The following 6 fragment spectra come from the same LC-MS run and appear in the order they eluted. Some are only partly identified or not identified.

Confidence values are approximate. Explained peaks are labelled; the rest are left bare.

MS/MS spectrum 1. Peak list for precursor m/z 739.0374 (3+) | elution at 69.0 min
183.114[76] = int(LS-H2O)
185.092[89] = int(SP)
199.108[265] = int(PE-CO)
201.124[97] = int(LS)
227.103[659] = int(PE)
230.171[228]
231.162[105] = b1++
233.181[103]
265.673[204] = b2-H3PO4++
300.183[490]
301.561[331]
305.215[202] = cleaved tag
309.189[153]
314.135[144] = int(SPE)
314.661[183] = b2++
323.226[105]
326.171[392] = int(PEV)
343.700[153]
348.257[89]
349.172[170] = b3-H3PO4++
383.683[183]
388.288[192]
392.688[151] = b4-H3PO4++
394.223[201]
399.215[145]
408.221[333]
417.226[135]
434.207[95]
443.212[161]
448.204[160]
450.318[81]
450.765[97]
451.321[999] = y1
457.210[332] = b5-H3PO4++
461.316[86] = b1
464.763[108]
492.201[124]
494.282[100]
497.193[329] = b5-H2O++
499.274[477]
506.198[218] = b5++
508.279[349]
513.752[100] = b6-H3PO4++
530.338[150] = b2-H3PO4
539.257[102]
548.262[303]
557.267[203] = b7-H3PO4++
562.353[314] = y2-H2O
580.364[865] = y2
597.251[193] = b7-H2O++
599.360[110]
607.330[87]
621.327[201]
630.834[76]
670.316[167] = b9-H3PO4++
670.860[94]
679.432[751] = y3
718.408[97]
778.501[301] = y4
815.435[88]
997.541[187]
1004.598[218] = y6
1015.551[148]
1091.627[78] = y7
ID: [TMTpro]-RS[Phospho]S[Phospho]SELSPEVVEK[TMTpro] (toss-up, 50%); [TMTpro]-RS[Phospho]SS[Phospho]ELSPEVVEK[TMTpro] (toss-up, 50%)
Source protein: Serine/arginine repetitive matrix protein 2 (Srrm2, Q8BTI8) | Taxon: Mus musculus | Measured neutral mass: 2214.090 Da

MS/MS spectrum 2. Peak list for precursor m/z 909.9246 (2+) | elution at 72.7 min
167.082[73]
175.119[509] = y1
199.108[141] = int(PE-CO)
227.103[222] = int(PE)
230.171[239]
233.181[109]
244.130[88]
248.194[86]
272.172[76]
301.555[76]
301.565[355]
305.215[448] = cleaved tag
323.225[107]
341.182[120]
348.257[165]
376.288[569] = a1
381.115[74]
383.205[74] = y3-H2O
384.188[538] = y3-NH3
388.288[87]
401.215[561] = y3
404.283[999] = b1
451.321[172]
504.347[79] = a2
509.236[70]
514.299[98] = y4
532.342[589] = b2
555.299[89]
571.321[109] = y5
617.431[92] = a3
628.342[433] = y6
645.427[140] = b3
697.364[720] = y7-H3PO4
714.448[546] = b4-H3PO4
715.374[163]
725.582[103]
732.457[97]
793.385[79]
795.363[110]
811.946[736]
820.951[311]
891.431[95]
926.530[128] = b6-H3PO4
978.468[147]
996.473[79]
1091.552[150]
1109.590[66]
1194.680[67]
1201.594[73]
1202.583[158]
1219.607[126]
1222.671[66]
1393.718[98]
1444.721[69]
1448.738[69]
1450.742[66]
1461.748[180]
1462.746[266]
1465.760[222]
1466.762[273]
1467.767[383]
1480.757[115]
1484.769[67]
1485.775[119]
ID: [TMTpro]-VQIS[Phospho]PDS[Phospho]GGLPER (near certain, 99%)
Formula: C65[13C]7H122N18[15N]2O30P2 | Monoisotopic mass: 1817.8287 Da | Intensity explained: 52% | Source protein: Far upstream element-binding protein 2 (Khsrp, Q3U0V1) | Taxon: Mus musculus | Measured neutral mass: 1817.835 Da

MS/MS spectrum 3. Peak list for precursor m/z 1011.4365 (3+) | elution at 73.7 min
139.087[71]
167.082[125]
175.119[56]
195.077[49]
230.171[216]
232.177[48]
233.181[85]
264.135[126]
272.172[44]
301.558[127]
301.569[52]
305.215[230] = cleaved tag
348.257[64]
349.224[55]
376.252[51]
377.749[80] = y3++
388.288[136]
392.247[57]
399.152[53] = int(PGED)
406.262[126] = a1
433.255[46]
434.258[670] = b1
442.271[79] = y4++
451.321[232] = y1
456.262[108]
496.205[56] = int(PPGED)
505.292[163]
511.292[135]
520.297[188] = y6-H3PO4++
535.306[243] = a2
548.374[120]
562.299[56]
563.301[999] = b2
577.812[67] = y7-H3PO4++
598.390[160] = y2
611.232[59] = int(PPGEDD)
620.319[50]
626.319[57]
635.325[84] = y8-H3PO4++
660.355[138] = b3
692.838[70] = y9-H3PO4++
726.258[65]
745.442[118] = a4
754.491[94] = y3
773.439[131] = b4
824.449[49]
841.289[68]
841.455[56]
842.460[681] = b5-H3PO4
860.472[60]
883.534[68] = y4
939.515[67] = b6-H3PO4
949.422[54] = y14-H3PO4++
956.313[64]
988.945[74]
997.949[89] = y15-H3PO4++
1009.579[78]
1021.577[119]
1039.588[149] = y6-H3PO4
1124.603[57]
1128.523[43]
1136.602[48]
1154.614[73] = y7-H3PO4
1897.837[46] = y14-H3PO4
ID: [TMTpro]-EEPIS[Phospho]PPGEDDDDDSS[Phospho]ERFK[TMTpro] (toss-up, 55%); [TMTpro]-EEPIS[Phospho]PPGEDDDDDS[Phospho]SERFK[TMTpro] (toss-up, 45%)
Source protein: Metabotropic glutamate receptor 1 (Grm1, P97772) | Taxon: Mus musculus | Measured neutral mass: 3031.288 Da

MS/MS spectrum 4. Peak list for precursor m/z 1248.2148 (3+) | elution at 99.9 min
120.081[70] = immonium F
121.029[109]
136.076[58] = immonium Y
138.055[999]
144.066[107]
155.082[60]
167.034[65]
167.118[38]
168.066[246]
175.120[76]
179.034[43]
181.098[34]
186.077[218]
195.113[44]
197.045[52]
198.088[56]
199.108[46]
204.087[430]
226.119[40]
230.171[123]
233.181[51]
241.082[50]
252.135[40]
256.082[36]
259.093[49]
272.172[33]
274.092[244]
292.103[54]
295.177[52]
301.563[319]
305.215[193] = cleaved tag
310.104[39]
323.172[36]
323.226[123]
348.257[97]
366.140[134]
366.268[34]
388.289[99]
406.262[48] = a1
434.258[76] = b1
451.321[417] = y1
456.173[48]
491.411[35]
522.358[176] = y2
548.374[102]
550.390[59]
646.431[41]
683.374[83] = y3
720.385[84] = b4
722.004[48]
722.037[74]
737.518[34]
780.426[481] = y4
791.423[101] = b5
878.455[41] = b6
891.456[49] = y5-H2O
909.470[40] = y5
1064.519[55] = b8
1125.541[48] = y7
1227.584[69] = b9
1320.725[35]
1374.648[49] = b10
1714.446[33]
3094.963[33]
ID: [+304.2071]-EGTQASEGYFS[+79.9663]QSQEEEFAQSEEPC[+58.0055]AK[+304.2071] (toss-up, 45%); [+304.2071]-EGTQASEGYFSQS[+79.9663]QEEEFAQSEEPC[+58.0055]AK[+304.2071] (toss-up, 40%); none of these (long shot, 15%)
Source protein: Drebrin (Dbn1, Q9QXS6) | Taxon: Mus musculus | Measured neutral mass: 3741.623 Da

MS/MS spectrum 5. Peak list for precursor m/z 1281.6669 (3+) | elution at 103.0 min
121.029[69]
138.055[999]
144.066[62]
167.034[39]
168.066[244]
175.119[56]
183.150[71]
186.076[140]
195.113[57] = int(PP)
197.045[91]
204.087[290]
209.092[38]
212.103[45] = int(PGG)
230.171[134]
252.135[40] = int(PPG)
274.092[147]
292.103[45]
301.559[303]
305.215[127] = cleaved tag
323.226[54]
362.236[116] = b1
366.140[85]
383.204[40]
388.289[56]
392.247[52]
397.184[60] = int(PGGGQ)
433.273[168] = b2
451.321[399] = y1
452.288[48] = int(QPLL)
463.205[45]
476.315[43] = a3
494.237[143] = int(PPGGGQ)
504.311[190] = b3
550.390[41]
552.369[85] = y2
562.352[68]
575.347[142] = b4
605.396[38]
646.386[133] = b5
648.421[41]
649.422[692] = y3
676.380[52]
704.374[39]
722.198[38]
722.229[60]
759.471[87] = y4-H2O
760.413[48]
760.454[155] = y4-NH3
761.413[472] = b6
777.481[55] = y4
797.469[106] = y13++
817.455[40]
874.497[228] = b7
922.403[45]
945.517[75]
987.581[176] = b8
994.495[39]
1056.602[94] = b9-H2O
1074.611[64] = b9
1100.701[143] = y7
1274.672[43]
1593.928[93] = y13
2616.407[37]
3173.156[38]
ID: [TMTpro]-GAAAADLLSSS[Phospho]PESQHGGTQPPGGGQPLLQPTK[TMTpro] (toss-up, 60%); [TMTpro]-GAAAADLLSSSPES[Phospho]QHGGTQPPGGGQPLLQPTK[TMTpro] (long shot, 10%); [TMTpro]-GAAAADLLSSSPESQHGGT[Phospho]QPPGGGQPLLQPTK[TMTpro] (long shot, 10%); [TMTpro]-GAAAADLLSS[Phospho]SPESQHGGTQPPGGGQPLLQPTK[TMTpro] (long shot, 10%)
Source protein: Tyrosine-protein phosphatase non-receptor type 23 (Ptpn23, Q6PB44) | Taxon: Mus musculus | Measured neutral mass: 3841.979 Da

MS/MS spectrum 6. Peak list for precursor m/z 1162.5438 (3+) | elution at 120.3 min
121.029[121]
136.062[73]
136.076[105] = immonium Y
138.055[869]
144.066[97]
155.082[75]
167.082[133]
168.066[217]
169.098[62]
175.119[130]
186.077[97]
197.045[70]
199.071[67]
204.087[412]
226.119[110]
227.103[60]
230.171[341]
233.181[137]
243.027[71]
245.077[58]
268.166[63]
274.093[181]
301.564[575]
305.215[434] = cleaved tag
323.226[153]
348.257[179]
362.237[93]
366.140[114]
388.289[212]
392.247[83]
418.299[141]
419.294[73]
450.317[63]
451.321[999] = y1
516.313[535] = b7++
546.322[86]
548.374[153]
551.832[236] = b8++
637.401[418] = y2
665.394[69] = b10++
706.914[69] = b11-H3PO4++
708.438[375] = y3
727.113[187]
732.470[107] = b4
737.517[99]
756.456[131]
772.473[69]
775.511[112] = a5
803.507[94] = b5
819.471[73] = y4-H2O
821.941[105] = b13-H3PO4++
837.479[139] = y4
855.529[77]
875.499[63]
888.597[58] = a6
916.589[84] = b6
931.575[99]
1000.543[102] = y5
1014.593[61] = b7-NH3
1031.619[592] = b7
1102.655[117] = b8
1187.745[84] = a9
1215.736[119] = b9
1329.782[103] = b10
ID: [TMTpro]-RSLAALDALNT[Phospho]DDENDEEEYEAWK[TMTpro] (near certain, 99%)
Formula: C134[13C]14H228N33[15N]4O57P | Monoisotopic mass: 3484.6168 Da | Intensity explained: 46% | Source protein: Microfibrillar-associated protein 1A (Mfap1a, C0HKD8) | Taxon: Mus musculus | Measured neutral mass: 3484.610 Da

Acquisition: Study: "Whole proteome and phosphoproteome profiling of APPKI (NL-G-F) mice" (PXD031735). Source organism: Mus musculus. Experimental condition: material: brain. Protein cleavage by trypsin. Data were collected with HCD fragmentation on Q Exactive HF.